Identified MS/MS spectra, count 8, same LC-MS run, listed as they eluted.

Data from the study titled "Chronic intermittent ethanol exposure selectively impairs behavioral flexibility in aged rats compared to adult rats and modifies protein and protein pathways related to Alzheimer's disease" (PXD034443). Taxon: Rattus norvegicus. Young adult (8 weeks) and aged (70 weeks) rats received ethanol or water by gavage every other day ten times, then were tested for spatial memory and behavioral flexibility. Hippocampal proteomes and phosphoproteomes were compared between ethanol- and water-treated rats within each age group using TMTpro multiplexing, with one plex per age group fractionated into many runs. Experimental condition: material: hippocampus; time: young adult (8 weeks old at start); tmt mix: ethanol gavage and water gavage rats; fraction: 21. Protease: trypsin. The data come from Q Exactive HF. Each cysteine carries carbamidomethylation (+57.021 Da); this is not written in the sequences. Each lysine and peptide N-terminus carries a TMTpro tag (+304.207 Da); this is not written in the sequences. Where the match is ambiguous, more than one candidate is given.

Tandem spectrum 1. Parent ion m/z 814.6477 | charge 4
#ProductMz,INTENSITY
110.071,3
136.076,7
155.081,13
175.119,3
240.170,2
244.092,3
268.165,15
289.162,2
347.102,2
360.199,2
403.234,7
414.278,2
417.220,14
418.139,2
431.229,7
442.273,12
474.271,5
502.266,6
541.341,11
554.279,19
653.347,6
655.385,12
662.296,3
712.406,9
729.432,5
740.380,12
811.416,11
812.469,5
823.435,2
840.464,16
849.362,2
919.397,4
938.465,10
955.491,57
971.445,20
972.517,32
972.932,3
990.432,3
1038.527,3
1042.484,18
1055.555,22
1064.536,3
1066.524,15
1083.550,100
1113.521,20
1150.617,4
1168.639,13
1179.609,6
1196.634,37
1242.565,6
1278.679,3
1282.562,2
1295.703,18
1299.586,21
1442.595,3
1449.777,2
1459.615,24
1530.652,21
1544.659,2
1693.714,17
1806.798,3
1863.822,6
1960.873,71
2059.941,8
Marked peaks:
175.12,y1
289.16,y2
360.20,y3
417.22,y4
554.28,y5
653.35,y6
740.38,y7
811.42,y8
971.45,y9
1042.48,y10
1113.52,y11
1242.57,y12
1299.59,y13
1459.62,y14
1530.65,y15
1693.71,y16
1806.80,y17
1863.82,y18
1960.87,y19
2059.94,y20
442.27,b1
541.34,b2
655.39,b3
712.41,b4
840.46,b5
955.49,b6
1083.55,b7
1196.63,b8
1295.70,b9
1449.78,b11
1282.56,y13-NH3
1442.60,y14-NH3
823.44,b5-NH3
938.47,b6-NH3
1066.52,b7-NH3
1179.61,b8-NH3
1278.68,b9-NH3
414.28,a1
812.47,a5
1055.56,a7
1168.64,a8
155.08,internal PG
244.09,internal QD
268.17,internal PGL
347.10,internal CGE
418.14,internal ACGE
431.23,internal PGLY
502.27,internal PGLYA
662.30,internal PGLYAC
110.07,Imm-H
136.08,Imm-Y
Plausible peptides:
1) HVNGQDQIVPGLYACGEAACASVHGANR: 0.99
Monoisotopic mass: 3254.5634 Da; Mass error: -0.5 ppm; Residues the ladder does not order: none

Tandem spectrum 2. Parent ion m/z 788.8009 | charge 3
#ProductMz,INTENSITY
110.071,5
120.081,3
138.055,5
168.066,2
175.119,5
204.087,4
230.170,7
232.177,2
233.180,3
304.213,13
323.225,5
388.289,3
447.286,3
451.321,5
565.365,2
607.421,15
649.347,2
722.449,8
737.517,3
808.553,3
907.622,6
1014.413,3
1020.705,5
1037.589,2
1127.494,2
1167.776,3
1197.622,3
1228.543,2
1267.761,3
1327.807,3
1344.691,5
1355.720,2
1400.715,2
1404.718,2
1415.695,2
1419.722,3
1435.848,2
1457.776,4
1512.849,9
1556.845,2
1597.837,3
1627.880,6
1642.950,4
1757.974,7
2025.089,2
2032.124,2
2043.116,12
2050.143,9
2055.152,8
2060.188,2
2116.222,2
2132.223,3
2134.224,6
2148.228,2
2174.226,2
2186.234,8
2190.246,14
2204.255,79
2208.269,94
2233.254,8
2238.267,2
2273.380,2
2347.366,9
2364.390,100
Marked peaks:
175.12,y1
607.42,y2
304.21,y2++
722.45,y3
1037.59,y6
1197.62,y7
1344.69,y8
1457.78,y9
1556.85,y10
1627.88,y11
737.52,b1
808.55,b2
907.62,b3
1020.71,b4
1167.78,b5
1327.81,b6
1642.95,b9
1757.97,b10
2364.39,precursor
120.08,Imm-F
Plausible peptides:
1) KAVLFCLSDDKR: 0.99
Monoisotopic mass: 2363.3817 Da; Mass error: -0.3 ppm; Residues the ladder does not order: L7-D9

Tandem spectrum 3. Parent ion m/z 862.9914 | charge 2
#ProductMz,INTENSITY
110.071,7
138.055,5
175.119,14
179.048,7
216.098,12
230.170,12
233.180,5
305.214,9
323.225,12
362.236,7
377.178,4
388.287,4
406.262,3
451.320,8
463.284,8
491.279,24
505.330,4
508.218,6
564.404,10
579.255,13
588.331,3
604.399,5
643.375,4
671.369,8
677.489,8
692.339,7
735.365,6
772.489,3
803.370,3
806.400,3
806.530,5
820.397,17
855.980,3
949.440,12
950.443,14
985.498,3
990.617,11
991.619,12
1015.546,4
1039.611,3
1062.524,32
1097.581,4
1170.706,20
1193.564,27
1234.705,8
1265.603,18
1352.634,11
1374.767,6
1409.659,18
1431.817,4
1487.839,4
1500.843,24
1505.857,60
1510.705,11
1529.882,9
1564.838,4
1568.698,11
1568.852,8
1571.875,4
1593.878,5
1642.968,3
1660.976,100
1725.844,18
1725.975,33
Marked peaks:
564.40,y2
677.49,y3
806.53,y4
990.62,y6
1234.71,y8
362.24,b1
491.28,b2
588.33,b3
735.37,b4
1593.88,b9
1170.71,y8-CH4SO
671.37,b4-CH4SO
1097.58,b8-CH4SO
1529.88,b9-CH4SO
463.28,a2
305.21,intact tag
991.62,y6 isotope
Plausible peptides:
1) GEPM(+15.99)PSELKL: 0.90
Monoisotopic mass: 1723.9676 Da; Mass error: +0.4 ppm; Residues the ladder does not order: P5-S6

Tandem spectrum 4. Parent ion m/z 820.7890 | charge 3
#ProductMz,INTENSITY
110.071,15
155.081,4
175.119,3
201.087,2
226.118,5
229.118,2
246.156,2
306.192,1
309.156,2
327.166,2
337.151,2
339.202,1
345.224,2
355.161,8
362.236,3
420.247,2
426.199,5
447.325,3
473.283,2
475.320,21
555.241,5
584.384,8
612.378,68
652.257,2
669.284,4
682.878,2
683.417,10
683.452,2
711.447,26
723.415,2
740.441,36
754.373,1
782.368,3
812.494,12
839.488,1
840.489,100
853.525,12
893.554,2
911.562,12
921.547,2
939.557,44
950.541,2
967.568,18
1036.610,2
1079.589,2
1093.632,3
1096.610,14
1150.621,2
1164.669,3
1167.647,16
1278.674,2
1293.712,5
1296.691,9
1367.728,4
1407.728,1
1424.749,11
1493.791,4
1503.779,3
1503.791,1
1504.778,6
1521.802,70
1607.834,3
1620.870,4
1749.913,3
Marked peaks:
175.12,y1
246.16,y2
345.22,y3
473.28,y4
683.42,y6
740.44,y7
853.53,y8
967.57,y9
1096.61,y10
1167.65,y11
1296.69,y12
1367.73,y13
1424.75,y14
1521.80,y15
1620.87,y16
1749.91,y17
362.24,b1
475.32,b2
612.38,b3
711.45,b4
840.49,b5
939.56,b6
1036.61,b7
1093.63,b8
1164.67,b9
1293.71,b10
682.88,b11++
1493.79,b12
1607.83,b13
723.42,y7-NH3
950.54,y9-NH3
1079.59,y10-NH3
1150.62,y11-NH3
1278.67,y12-H2O
1407.73,y14-NH3
1503.79,y15-H2O
1504.78,y15-NH3
921.55,b6-H2O
447.33,a2
584.38,a3
683.45,a4
812.49,a5
911.56,a6
155.08,internal PG
201.09,internal AE
226.12,internal PGA
229.12,internal VE
339.20,internal PLQ
355.16,internal PGAE
426.20,internal PGAEA
555.24,internal PGAEAE
110.07,Imm-H
Plausible peptides:
1) GIHVEVPGAEAENLGPLQVAR: 0.99
Monoisotopic mass: 2459.3457 Da; Mass error: -0.2 ppm; Residues the ladder does not order: P16-L17

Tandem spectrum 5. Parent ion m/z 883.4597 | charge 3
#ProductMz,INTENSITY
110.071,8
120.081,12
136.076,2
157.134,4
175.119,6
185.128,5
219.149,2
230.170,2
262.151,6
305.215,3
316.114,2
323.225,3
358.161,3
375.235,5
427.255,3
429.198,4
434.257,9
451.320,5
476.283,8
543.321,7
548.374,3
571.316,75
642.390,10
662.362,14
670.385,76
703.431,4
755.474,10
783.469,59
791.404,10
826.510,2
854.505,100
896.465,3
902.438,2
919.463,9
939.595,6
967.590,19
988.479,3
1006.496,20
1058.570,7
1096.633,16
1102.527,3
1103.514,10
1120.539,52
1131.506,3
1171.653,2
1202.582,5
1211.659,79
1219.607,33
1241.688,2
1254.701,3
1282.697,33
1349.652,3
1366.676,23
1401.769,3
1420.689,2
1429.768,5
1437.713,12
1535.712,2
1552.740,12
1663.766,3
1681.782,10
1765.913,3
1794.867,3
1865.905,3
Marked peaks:
175.12,y1
262.15,y2
375.24,y3
476.28,y4
662.36,y5
791.40,y6
919.46,y7
1006.50,y8
1120.54,y9
1219.61,y10
1366.68,y11
1437.71,y12
1552.74,y13
1681.78,y14
1794.87,y15
1865.91,y16
434.26,b1
571.32,b2
670.39,b3
783.47,b4
854.51,b5
967.59,b6
1096.63,b7
1211.66,b8
1282.70,b9
1429.77,b10
902.44,y7-NH3
988.48,y8-H2O
1102.53,y9-H2O
1103.51,y9-NH3
1202.58,y10-NH3
1349.65,y11-NH3
1420.69,y12-NH3
1535.71,y13-NH3
1663.77,y14-H2O
543.32,a2
642.39,a3
755.47,a4
826.51,a5
939.60,a6
1254.70,a9
1401.77,a10
157.13,internal IA-CO
185.13,internal IA
316.11,internal EDA
358.16,internal IED
427.26,internal IAIE
429.20,internal AIED
110.07,Imm-H
120.08,Imm-F
305.22,intact tag
Plausible peptides:
1) EHVIAIEDAFVNSQEWTLSR: 0.99
Monoisotopic mass: 2647.3567 Da; Mass error: +0.2 ppm; Residues the ladder does not order: none

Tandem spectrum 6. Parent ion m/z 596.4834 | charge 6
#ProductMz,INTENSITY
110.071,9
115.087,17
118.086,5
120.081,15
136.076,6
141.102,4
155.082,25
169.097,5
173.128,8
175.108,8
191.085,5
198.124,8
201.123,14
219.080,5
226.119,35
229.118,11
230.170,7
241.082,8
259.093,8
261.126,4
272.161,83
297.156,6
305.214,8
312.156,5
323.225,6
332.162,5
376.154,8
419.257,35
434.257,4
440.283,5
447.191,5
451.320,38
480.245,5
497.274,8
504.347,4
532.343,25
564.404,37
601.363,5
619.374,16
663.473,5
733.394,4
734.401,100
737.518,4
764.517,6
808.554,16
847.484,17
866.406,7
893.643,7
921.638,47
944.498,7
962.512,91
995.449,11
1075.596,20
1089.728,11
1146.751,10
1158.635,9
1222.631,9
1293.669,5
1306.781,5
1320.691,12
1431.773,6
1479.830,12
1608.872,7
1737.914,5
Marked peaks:
451.32,y1
564.40,y2
663.47,y3
764.52,y4
737.52,b1
808.55,b2
921.64,b3
1089.73,b5
1146.75,b6
1306.78,b7
893.64,a3
226.12,internal PAG
305.21,intact tag
Plausible peptides:
1) KAIPAGCGDEEEEEEESILDTVLK: 0.90
Monoisotopic mass: 3572.8589 Da; Mass error: -0.6 ppm; Residues the ladder does not order: P4-A5, G8-D20

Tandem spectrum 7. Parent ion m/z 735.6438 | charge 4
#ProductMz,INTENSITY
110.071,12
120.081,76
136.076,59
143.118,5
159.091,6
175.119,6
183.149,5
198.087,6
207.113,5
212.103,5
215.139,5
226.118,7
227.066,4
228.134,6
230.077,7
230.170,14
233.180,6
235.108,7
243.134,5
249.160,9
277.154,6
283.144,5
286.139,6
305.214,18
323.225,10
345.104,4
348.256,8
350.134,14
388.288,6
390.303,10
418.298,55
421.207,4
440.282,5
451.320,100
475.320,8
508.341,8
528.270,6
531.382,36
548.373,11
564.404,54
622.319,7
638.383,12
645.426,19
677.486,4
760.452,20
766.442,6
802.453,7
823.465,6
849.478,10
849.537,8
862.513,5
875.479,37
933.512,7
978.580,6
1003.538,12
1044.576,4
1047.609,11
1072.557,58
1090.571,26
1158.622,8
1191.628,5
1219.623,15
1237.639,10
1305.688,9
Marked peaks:
451.32,y1
564.40,y2
677.49,y3
849.54,y5
978.58,y6
418.30,b1
531.38,b2
645.43,b3
760.45,b4
875.48,b5
1003.54,b6
1090.57,b7
1237.64,b8
1072.56,b7-H2O
1219.62,b8-H2O
390.30,a1
207.11,internal SF-CO
215.14,internal LE-CO
228.13,internal IN
230.08,internal ND
235.11,internal SF
243.13,internal LE
249.16,internal YL-CO
277.15,internal YL
286.14,internal ADV
345.10,internal NDD
350.13,internal YAD
120.08,Imm-F
136.08,Imm-Y
305.21,intact tag
Plausible peptides:
1) IINDDQSFYADVYLEDGLIK: 0.99
Monoisotopic mass: 2938.5461 Da; Mass error: -0.0 ppm; Residues the ladder does not order: Y9-L14, D16-G17

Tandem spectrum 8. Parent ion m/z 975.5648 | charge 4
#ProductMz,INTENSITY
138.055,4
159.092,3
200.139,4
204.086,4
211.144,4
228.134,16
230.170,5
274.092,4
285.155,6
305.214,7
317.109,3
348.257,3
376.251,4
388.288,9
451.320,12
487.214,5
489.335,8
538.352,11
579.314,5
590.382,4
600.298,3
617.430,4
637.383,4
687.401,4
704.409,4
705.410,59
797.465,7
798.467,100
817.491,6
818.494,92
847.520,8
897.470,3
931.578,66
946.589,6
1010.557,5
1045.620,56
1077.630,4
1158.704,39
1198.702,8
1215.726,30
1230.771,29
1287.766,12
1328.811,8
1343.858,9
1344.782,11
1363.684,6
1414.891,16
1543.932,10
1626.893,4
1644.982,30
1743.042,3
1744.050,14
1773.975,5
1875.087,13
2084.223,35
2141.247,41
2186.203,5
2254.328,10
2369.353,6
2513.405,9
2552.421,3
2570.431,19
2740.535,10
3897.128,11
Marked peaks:
451.32,y1
538.35,y2
798.47,y4
1230.77,y5
1343.86,y6
1414.89,y7
1543.93,y8
1644.98,y9
1744.05,y10
1875.09,y11
376.25,b1
489.34,b2
590.38,b3
705.41,b4
818.49,b5
931.58,b6
1045.62,b7
1158.70,b8
1215.73,b9
1328.81,b10
687.40,b4-H2O
1198.70,b9-NH3
1626.89,b14-H2O
348.26,a1
200.14,internal IN-CO
211.14,internal PL
228.13,internal IN
285.16,internal NIG
317.11,internal GGSD
617.43,internal ALK
305.21,intact tag
Plausible peptides:
1) AITDIINIGIGGSDLGPLMVTEALKPYSK: 0.99
Monoisotopic mass: 3898.2311 Da; Mass error: -0.3 ppm; Residues the ladder does not order: G11-L18, P26-Y27